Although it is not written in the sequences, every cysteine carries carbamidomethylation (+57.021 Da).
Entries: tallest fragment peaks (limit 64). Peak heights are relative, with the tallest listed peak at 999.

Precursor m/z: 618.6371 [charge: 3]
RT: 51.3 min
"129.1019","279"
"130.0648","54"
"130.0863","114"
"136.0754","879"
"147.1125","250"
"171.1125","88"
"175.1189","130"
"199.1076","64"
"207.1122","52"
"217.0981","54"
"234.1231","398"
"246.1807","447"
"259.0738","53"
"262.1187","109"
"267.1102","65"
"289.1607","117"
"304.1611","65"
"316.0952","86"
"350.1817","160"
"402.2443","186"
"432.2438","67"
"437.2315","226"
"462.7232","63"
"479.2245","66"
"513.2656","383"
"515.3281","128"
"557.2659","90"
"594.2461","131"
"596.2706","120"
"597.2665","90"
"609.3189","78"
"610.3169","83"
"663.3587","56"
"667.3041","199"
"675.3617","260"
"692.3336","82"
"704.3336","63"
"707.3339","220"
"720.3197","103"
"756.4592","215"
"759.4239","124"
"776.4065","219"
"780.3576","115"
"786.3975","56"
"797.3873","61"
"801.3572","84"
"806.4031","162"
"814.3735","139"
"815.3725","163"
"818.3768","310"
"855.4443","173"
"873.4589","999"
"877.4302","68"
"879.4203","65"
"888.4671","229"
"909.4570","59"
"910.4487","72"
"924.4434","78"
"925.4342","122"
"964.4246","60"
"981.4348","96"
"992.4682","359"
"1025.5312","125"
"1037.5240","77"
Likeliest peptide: NFGGKENAYPTCILGGR
Confidence in the match: 99%
Molecular formula: C80H124N24O25S
Calculated monoisotopic mass: 1852.8890 Da
Bond coverage: 9 of 16
Protein's organism: Nasonia vitripennis
Observed mass: 1852.889 Da
Stretches of unproven order: N1-F2, G3-A8
Assignments: 136.0754 Imm-Y, 171.1125 int. LG, 175.1189 y1, 199.1076 int. PT, 234.1231 a2, 262.1187 b2, 289.1607 y3, 402.2443 y4, 437.2315 y8^2+, 515.3281 y5, 675.3617 y6, 776.4065 y7, 801.3572 b8-17, 818.3768 b8, 855.4443 y8-18, 873.4589 y8, 981.4348 b9

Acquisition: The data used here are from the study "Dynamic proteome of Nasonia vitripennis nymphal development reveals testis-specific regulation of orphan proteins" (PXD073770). Biological source: Nasonia vitripennis. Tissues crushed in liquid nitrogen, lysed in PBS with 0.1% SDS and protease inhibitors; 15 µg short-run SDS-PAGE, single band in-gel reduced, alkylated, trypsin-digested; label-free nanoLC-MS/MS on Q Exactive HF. Protein cleavage by trypsin. Acquisition instrument: Q Exactive HF.